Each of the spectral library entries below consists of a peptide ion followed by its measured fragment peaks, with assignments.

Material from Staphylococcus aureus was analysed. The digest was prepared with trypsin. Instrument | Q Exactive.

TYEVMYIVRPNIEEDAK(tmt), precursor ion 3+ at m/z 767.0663
101.071 6
102.055 3 immonium E
104.053 3 immonium M
110.072 3
112.087 2 immonium R-NH3
133.086 1
136.076 20 immonium Y
155.118 1
157.108 1
173.150 1
174.091 1
183.113 4
185.165 1
188.159 1
192.102 5
201.123 8 internal EV-CO
203.121 2 internal VM-CO
211.108 1 internal EV-H2O
212.103 4 internal PN
219.113 2
229.118 6 internal EV
230.170 18 intact tag
231.116 2 internal VM
237.123 100 a(2)
239.150 4
247.108 2 b(2)-H2O
248.181 2
249.160 4 internal YI-CO
256.177 1 internal VR
265.118 47 b(2)
277.155 3 internal YI
293.113 9 internal YE
295.111 6 internal MY
325.187 2 internal PNI
342.148 1 internal EVM-H2O
352.234 1
360.159 3 internal EVM
366.166 1 a(3)
369.261 2 internal IVR
376.150 4 b(3)-H2O
376.276 11 y(1)
378.148 2
392.181 3 internal YEV
394.160 31 b(3)
408.195 3 internal MYI
432.176 2
446.310 1
447.313 36 y(2)
454.231 1 internal PNIE
465.234 2 a(4)
475.219 2 b(4)-H2O
493.229 5 b(4)
523.222 1 internal YEVM
525.201 1
532.324 2 internal YIVR
562.340 8 y(3)
606.259 1 b(5)-H2O
663.365 2
673.371 1 y(4)-H2O
698.299 1 internal PNIEED
762.433 1
802.413 1 y(5)-H2O
820.425 6 y(5)
837.374 1
854.400 1
891.475 2
933.508 3 y(6)
985.549 1
1030.528 1 y(7)-NH3
1047.551 2 y(7)
1066.552 3
1116.587 1
1144.604 18 y(8)
1155.589 1 b(9)
1229.617 6
1283.682 5 y(9)-NH3
1286.716 1
1300.705 9 y(9)
1311.696 5
1360.656 6
1381.757 9 y(10)-H2O
1382.743 1 y(10)-NH3
1399.774 15 y(10)
1449.710 1
1459.726 3
1512.857 18 y(11)
1517.794 2
1518.798 4
1532.928 4
1588.770 3
1648.840 2
1649.838 4
1675.921 36 y(12)
1748.903 2
1788.946 1 y(13)-H2O
1806.961 34 y(13)
1877.951 2
1906.037 15 y(14)
2017.062 2 y(15)-H2O
2035.073 14 y(15)
Reliability: high, 99%

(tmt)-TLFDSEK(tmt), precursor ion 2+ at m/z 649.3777
110.071 16
112.087 9
113.071 4
115.087 9
116.071 5
120.081 2 immonium F
136.076 3
143.082 10
157.108 3
158.056 2
158.092 14
171.076 2
173.150 7
175.119 100
175.156 4
186.153 2
187.071 2
188.159 5
189.087 5
197.128 1
199.071 5
209.139 2
212.102 2
217.082 10
221.095 3
230.170 61 intact tag
244.149 4
248.180 5
255.108 3
258.108 12
273.119 13
287.191 5
288.118 1
290.145 4
303.223 9 a(1)
313.207 2
314.098 5 internal DSE-H2O
330.269 2
331.161 2
331.217 26 b(1)
332.108 3 internal DSE
341.146 2
347.167 5
356.156 2
359.156 4
359.212 1
373.182 2
374.167 7
376.275 24 y(1)
386.260 2
391.193 45
400.275 2
416.234 3
416.306 6 a(2)
426.291 3 b(2)-H2O
433.297 2
444.301 18 b(2)
457.175 3
472.188 4
472.297 1
475.186 4
489.191 3
490.197 10
505.318 6 y(2)
506.221 2
507.223 5
543.223 2
561.234 3
563.375 3 a(3)
587.257 2
591.370 9 b(3)
592.350 43 y(3)
601.340 2
605.270 8
607.275 3
608.398 2
614.259 8
631.286 10
705.922 1
706.396 39 b(4)
707.375 15 y(4)
784.476 2
793.429 5 b(5)
813.417 2
826.452 2
830.448 2
854.444 18 y(5)
894.474 4 a(6)
922.470 9 b(6)
940.481 6
967.529 15 y(6)
1000.617 2
1068.576 11
1121.603 2
1122.595 5
1125.602 5
1139.614 21
1226.712 2
1253.714 5
1279.727 8
Reliability: fairly high, 90%